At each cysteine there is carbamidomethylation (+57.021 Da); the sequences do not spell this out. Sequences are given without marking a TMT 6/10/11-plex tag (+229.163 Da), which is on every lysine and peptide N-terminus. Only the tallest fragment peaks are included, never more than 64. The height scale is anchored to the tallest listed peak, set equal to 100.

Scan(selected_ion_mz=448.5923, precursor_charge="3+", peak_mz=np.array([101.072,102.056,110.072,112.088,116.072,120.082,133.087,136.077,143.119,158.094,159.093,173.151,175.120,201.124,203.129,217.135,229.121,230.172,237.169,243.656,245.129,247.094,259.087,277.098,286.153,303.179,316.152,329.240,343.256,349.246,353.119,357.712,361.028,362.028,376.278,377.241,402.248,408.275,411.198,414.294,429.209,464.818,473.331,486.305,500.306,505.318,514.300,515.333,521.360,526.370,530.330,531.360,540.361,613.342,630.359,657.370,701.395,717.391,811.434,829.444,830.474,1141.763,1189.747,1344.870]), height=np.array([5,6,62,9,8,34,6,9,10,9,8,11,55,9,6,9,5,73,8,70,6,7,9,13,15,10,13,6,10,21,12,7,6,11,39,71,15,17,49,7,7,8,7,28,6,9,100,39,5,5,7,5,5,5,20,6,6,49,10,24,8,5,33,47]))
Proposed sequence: FHLSDLVQR
P(correct): 99%
Modifications: only the fixed ones; Theoretical neutral mass: 1342.7560 Da; Mass error: -0.7 ppm; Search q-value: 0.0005; Organism: Cupriavidus necator; Observed mass: 1342.755 Da; Residues the ladder does not order: none
Labelled peaks: 101.072 immonium Q, 110.072 immonium H, 112.088 immonium R-NH3, 120.082 immonium F, 158.094 y(1)-NH3, 175.120 y(1), 201.124 internal LS, 229.121 internal DL, 230.172 cleaved tag, 286.153 y(2)-NH3, 303.179 y(2), 316.152 internal LSD, 349.246 a(1), 357.712 b(4)++, 377.241 b(1), 402.248 y(3), 486.305 a(2), 514.300 b(2), 515.333 y(4), 630.359 y(5), 717.391 y(6), 811.434 b(5)-H2O, 829.444 b(5), 830.474 y(7)

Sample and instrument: Species of origin: Cupriavidus necator H16. Experimental condition: strain: H16; material: cells. The digesting enzyme was trypsin. The mass spectrometer used for acquisition was Q Exactive. Where isotope peaks gave a fragment's charge, it was converted to its singly charged m/z.